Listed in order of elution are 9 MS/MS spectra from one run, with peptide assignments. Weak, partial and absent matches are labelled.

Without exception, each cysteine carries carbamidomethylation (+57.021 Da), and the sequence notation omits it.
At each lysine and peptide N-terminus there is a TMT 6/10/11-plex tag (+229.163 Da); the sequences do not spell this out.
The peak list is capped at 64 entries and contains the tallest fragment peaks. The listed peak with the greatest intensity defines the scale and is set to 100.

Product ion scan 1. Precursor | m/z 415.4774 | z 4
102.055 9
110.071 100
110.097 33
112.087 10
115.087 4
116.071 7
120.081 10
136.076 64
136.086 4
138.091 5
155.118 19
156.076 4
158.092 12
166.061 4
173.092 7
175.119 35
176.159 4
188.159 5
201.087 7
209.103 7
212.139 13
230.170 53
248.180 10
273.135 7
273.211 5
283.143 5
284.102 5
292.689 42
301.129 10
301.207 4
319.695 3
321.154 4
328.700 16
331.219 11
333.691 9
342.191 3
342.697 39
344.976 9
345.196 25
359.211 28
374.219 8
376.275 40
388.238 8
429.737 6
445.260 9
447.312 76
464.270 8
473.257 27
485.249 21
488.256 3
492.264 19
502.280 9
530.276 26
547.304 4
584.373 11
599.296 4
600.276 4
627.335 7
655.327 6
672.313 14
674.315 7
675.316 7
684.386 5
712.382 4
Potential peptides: {"EGGGSLAE(-h2o)YHAK": 0.80, "EGGGS(-h2o)LAEYHAK": 0.10}
The doubt is over which residue is modified.
What each peak is for the leading candidate:
102.055 → E immonium
110.071 → H immonium
136.076 → Y immonium
209.103 → internal-HA
230.170 → tag ion
273.135 → internal-YH-CO
292.689 → y3(2+)
301.129 → internal-YH
331.219 → a1
359.211 → b1
374.219 → y4(2+)
376.275 → y1
388.238 → a2
429.737 → y5(2+)
445.260 → a3
447.312 → y2
473.257 → b3
502.280 → a4
530.276 → b4
584.373 → y3
599.296 → b5-H2O
712.382 → b6-H2O

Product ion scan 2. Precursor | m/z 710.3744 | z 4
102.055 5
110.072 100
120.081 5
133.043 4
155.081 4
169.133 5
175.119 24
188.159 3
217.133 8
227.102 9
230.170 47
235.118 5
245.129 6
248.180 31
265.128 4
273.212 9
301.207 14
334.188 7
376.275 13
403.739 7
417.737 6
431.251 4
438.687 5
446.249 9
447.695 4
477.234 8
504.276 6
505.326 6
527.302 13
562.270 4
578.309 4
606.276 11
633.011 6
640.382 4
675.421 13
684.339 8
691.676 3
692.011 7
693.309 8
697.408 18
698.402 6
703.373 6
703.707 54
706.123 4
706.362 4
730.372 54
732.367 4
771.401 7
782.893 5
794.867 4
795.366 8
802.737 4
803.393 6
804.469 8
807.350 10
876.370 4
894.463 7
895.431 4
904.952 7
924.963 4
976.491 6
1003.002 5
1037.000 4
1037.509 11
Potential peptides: {"APELGHGVEGGNVAKPDPEVTER plus a sodium ion in place of a proton (+21.982 Da), site not determined": 0.40}
What each peak is:
102.055 → E immonium
110.072 → H immonium
175.119 → y1
227.102 → internal-PE
230.170 → tag ion
273.212 → a1
301.207 → b1
417.737 → b6(2+)
446.249 → b7(2+)
504.276 → y4
527.302 → b3
640.382 → b4
697.408 → b5
703.707 → b17(3+)
706.123 → parent-NH3(4+)
730.372 → y6
771.401 → y20(3+)
924.963 → y15(2+)
1003.002 → y17(2+)

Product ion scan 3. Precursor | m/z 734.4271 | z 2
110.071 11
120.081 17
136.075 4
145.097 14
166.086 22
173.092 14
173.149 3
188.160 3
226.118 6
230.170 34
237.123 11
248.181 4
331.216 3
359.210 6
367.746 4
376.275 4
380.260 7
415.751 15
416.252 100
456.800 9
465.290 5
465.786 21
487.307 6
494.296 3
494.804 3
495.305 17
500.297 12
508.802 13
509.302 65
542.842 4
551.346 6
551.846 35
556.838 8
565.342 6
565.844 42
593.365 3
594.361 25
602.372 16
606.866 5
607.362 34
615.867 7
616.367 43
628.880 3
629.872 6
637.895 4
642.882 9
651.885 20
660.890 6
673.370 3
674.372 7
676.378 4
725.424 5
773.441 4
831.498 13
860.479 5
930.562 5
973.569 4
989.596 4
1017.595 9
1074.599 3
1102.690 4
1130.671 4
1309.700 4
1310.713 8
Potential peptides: {"EKDVSLTAF": 0.99}
Backbone bonds with an ion: 7 of 8 | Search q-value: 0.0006 | Cleavage: one end was not made by the enzyme
What each peak is:
120.081 → F immonium
145.097 → internal-TA-CO
166.086 → y1
173.092 → internal-TA
230.170 → tag ion
237.123 → y2
331.216 → a1
359.210 → b1
465.786 → b4(2+)
500.297 → b5-H2O(2+)
509.302 → b5(2+)
556.838 → b6-H2O(2+)
565.844 → b6(2+)
607.362 → b7-H2O(2+)
616.367 → b7(2+)
642.882 → b8-H2O(2+)
651.885 → b8(2+)
725.424 → parent-H2O(2+)
831.498 → b3
930.562 → b4
989.596 → a5
1017.595 → b5
1102.690 → a6
1130.671 → b6

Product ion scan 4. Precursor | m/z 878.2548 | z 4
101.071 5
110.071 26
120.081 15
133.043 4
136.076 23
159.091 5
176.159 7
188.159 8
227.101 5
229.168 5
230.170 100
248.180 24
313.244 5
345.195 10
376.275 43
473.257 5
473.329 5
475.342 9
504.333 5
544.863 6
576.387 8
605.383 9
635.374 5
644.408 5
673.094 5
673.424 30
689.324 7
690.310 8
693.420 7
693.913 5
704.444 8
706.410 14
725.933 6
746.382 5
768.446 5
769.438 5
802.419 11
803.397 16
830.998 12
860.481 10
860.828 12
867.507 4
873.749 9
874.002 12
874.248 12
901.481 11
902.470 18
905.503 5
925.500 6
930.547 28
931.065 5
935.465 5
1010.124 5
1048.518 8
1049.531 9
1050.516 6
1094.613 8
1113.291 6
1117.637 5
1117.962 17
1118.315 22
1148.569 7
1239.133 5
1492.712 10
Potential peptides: {"N(deam)EESLVFVQTDKPIYKPEQTVK": 0.98}
Backbone bonds with an ion: 14 of 21
What each peak is:
101.071 → Q immonium
120.081 → F immonium
136.076 → Y immonium
227.101 → internal-PE
230.170 → tag ion
345.195 → b1
376.275 → y1
475.342 → y2
576.387 → y3
644.408 → y7(2+)
673.424 → y11(3+)
690.310 → b4
704.444 → y4
725.933 → y8(2+)
803.397 → b5
830.998 → y10(2+)
860.828 → b16(3+)
873.749 → parent-H2O(4+)
874.002 → parent-NH3(4+)
874.248 → parent-NH3(4+)+i
902.470 → b6
925.500 → b12(2+)
930.547 → y6
1049.531 → b7
1492.712 → b11

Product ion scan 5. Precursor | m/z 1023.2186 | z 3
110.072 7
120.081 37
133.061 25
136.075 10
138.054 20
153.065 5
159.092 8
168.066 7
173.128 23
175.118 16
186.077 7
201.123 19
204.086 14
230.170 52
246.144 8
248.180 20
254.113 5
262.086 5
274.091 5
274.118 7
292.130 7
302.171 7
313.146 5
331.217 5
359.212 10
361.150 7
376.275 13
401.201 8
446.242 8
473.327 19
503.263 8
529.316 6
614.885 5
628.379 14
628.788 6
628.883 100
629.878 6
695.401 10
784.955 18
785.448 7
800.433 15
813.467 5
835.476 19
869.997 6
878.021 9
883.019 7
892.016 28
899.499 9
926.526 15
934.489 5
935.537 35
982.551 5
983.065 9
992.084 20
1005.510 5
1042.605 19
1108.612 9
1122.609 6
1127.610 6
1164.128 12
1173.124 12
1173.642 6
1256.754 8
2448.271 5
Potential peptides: {"ESGPSLVKPSQTLSLTCTVSGFSLN": 0.99}
Backbone bonds with an ion: 16 of 24 | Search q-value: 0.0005 | Cleavage: one end was not made by the enzyme
What each peak is:
120.081 → F immonium
133.061 → y1
173.128 → internal-SL-CO
201.123 → internal-SL
230.170 → tag ion
246.144 → y2
262.086 → internal-TC
274.118 → internal-SGF-H2O
292.130 → internal-SGF
302.171 → internal-TLS
331.217 → a1
359.212 → b1
361.150 → internal-CTV
446.242 → b2
503.263 → b3
628.883 → b8(2+)
784.955 → b11(2+)
800.433 → b6
835.476 → b12(2+)
883.019 → b13-H2O(2+)
892.016 → b13(2+)
899.499 → b7
926.526 → b14-H2O(2+)
935.537 → b14(2+)
983.065 → b15-H2O(2+)
992.084 → b15(2+)
1042.605 → b16(2+)
1122.609 → b17(2+)
1164.128 → b18-H2O(2+)
1173.124 → b18(2+)
1256.754 → b8

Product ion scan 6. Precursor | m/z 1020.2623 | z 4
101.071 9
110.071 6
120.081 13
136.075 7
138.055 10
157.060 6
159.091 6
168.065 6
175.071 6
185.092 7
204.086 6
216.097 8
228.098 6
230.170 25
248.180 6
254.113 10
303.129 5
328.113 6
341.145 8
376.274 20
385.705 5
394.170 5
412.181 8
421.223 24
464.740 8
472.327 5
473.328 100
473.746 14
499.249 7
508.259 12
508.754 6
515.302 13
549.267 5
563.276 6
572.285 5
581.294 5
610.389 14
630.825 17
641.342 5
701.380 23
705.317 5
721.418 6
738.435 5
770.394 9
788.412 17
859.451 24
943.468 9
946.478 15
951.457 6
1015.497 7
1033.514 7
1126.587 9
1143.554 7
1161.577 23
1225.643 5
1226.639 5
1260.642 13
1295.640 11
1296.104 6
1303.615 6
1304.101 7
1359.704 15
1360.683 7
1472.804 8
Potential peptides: {"DGLWSASSQVVLP(ox)SSSAFQGPDDYLVCEVQHPK": 0.50, "DGLWSASSQVVLPSSSAFQGP(ox)DDYLVCEVQHPK": 0.15}
The doubt is over which residue is modified.
What each peak is for the leading candidate:
101.071 → Q immonium
110.071 → H immonium
120.081 → F immonium
136.075 → Y immonium
157.060 → internal-SS-H2O
159.091 → W immonium
175.071 → internal-SS
216.097 → internal-SQ
230.170 → tag ion
303.129 → internal-SSQ
328.113 → internal-PDD
376.274 → y1
473.328 → y2
515.302 → b3
610.389 → y3
701.380 → b4
721.418 → y4-NH3
738.435 → y4
770.394 → b5-H2O
788.412 → b5
859.451 → b6
943.468 → y14(2+)
946.478 → b7
1015.497 → b8-H2O
1033.514 → b8
1126.587 → y7
1143.554 → b9-H2O
1161.577 → b9
1225.643 → y8
1226.639 → y8+i
1260.642 → b10
1303.615 → y21(2+)
1359.704 → b11
1472.804 → b12

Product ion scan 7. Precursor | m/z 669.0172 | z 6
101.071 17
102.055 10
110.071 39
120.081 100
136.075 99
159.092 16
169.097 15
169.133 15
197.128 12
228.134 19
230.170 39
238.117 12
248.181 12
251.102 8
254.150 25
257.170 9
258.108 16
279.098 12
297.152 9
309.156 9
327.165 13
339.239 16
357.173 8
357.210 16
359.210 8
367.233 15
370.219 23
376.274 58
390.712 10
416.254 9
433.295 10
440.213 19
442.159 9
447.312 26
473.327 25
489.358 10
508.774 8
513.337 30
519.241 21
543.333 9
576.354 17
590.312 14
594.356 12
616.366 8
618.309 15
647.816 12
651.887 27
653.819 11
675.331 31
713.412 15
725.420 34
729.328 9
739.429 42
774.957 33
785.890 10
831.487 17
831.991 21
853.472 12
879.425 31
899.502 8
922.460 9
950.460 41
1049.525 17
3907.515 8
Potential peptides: {"ECVGFGAVQEVPVGLVQPASAILYDYYNPEHK picked at isotope +1": 0.90}
Backbone bonds with an ion: 15 of 31 | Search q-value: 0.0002
What each peak is:
101.071 → Q immonium
102.055 → E immonium
110.071 → H immonium
120.081 → F immonium
136.075 → Y immonium
169.097 → internal-PA
169.133 → internal-VP-CO
197.128 → internal-VP
228.134 → internal-VQ
230.170 → tag ion
251.102 → internal-YD-CO
254.150 → internal-PVG
257.170 → y2(2+)
258.108 → internal-QE
279.098 → internal-YD
327.165 → internal-PASA
359.210 → b1
367.233 → internal-PVGL
370.219 → y4(2+)
376.274 → y1
442.159 → internal-YDY
508.774 → y6(2+)
513.337 → y2
519.241 → b2
590.312 → y7(2+)
594.356 → internal-PVGLVQ
618.309 → b3
647.816 → y8(2+)
675.331 → b4
739.429 → y4
785.890 → y10(2+)
853.472 → y5
879.425 → b6
922.460 → a7
950.460 → b7
1049.525 → b8

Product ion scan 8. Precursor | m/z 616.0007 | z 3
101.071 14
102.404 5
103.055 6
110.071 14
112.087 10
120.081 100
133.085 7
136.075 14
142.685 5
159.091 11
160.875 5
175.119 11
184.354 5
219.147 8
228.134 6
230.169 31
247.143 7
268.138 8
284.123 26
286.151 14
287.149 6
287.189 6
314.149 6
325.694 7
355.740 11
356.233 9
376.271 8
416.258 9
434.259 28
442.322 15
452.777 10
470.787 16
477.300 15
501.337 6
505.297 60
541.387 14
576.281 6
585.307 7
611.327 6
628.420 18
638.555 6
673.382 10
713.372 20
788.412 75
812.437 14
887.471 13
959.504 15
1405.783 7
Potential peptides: {"GFAPADVFVQ(-nh3)WLQR": 0.40, "GFAPADVFVQWLQ(-nh3)R": 0.30}
The doubt is over which residue is modified.
What each peak is for the leading candidate:
101.071 → Q immonium
112.087 → R-NH3 immonium
120.081 → F immonium
159.091 → W immonium
175.119 → y1
219.147 → internal-VF-CO
230.169 → tag ion
247.143 → internal-VF
284.123 → internal-PAD
286.151 → y2-NH3
287.189 → b1
416.258 → y3
434.259 → b2
477.300 → a3
505.297 → b3
585.307 → y4-NH3
673.382 → b5
713.372 → y5
788.412 → b6
812.437 → y6
887.471 → b7
959.504 → y7

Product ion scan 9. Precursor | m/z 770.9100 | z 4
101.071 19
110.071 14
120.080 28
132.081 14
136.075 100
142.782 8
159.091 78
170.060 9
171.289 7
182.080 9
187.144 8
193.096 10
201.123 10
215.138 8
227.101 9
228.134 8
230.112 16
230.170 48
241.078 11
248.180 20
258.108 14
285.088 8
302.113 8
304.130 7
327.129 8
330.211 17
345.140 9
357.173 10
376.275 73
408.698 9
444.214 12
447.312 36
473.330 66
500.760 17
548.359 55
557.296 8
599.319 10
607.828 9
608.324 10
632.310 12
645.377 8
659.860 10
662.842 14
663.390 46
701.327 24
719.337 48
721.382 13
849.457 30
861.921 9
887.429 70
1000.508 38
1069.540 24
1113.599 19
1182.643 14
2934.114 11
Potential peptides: {"TFRGLDGHTPQPSEGRAAPGALGSGQAGR picked at isotope +3": 0.60}
What each peak is:
101.071 → Q immonium
110.071 → H immonium
120.080 → F immonium
230.170 → tag ion
557.296 → b8(2+)
599.319 → b9-NH3(2+)
607.828 → b9(2+)
608.324 → b9(2+)+i
632.310 → y7
1113.599 → b8

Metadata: This sample is of Bos taurus origin. The study asks how the plasma proteome of dairy cows changes during the transition from late pregnancy to early lactation, and whether it differs between over-conditioned (high body condition score) and normal cows. Plasma from 5 cows per group at days -49, +7 and +21 relative to calving was measured by TMT 10plex quantitative proteomics, with a pooled internal standard in each plex. Plasma proteins reduced (DTT), alkylated (IAA), acetone-precipitated, trypsin-digested, TMT 10plex labelled with a pooled internal standard (126); nano-LC C18 120 min gradient, Q Exactive Plus, positive mode, DDA Top8, HCD. Proteins were cut into peptides with trypsin. Instrument of acquisition: Q Exactive Plus.